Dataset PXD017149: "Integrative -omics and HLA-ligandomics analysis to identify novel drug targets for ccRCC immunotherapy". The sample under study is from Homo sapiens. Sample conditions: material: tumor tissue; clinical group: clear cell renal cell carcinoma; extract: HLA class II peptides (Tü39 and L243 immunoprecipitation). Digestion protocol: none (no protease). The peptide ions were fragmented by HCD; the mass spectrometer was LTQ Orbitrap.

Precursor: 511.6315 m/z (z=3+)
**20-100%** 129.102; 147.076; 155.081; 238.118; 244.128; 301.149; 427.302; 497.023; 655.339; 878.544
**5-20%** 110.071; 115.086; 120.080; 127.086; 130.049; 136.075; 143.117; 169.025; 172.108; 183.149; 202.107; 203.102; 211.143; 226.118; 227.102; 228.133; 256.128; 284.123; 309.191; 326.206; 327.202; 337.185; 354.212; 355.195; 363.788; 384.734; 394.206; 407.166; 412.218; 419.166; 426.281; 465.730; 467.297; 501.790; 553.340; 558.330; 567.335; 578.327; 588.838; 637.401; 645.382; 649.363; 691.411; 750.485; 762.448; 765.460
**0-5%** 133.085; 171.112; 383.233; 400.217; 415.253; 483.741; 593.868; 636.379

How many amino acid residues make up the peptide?
The peptide has 15 residues.

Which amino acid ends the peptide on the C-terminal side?
Glutamine, symbol Q.

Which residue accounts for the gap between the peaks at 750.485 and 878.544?
The difference is 128.059, which corresponds to glutamine (Q), residue mass 128.059.

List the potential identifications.
IPQKIAVQPGTVGPQ
Assignment confidence: 0.99
Other candidates: none

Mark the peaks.
y2 = 244.13, y3 = 301.15, b8 = 878.54, y1 = 147.08, internal PG = 155.08, internal PGT-H2O = 238.12, y7 = 655.34, y2-NH3 = 227.10, b11-H2O++ = 558.33, internal PG-CO = 127.09, b11++ = 567.34, internal PGT = 256.13, y2-H2O = 226.12, internal PGTVG = 412.22, b2 = 211.14, y1-NH3 = 130.05, b7 = 750.49, internal VQ = 228.13, y3-NH3 = 284.12, internal PQKIAV = 637.40, a2 = 183.15, internal PGTV = 355.20, y12-H2O++ = 588.84, b13++ = 645.38, internal PQK = 354.21, internal AV-CO = 143.12, b4 = 467.30, internal AV = 171.11, y4 = 400.22, b13-H2O++ = 636.38

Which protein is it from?
Collagen alpha-2(IV) chain (COL4A2, P08572), residues 1393 to 1407.

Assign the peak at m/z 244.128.
Ion: y2. m/z: 244.128. Corresponds to the last 2 residues (PQ), charge 1+.

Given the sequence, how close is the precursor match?
The theoretical value, m/z 511.6314, yields a relative error of +0.3 ppm.